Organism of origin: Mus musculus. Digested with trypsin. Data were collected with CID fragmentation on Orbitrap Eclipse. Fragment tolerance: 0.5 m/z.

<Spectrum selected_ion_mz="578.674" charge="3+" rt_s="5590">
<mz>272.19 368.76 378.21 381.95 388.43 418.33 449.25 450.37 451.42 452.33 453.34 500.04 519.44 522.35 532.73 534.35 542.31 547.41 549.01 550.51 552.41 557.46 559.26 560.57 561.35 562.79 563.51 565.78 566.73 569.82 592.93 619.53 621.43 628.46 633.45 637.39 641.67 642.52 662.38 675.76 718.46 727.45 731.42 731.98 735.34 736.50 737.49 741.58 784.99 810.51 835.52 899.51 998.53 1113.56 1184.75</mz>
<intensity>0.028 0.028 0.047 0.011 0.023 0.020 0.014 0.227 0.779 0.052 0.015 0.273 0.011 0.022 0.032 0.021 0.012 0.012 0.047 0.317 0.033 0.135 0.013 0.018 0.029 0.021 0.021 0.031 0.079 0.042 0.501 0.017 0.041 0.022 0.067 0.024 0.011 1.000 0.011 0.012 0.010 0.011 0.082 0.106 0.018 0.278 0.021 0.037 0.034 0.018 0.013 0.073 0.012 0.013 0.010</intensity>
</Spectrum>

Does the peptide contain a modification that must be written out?
Yep: a TMTpro tag on the N-terminus and a TMTpro tag on K10.

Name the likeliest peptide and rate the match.
[TMTpro]-FANVYVDAVK[TMTpro], probability 0.99

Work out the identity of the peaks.
450.37 (b5^2), 451.42 (y1), 452.33 (b1), 453.34 (b1 iso1), 500.04 (y6^2 or b6^2), 550.51 (y2), 557.46 (b7^2), 592.93 (b8^2), 621.43 (y3), 637.39 (b3), 642.52 (b9^2), 736.50 (y4 or b4), 835.52 (y5), 899.51 (b5)

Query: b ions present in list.
b1, b3, b5, b7, b8 and b9.

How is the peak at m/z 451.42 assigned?
Assignment for m/z 451.42: y1, i.e. the last residue (K), charge 1+.

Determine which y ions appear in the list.
y1, y2, y3 and y5.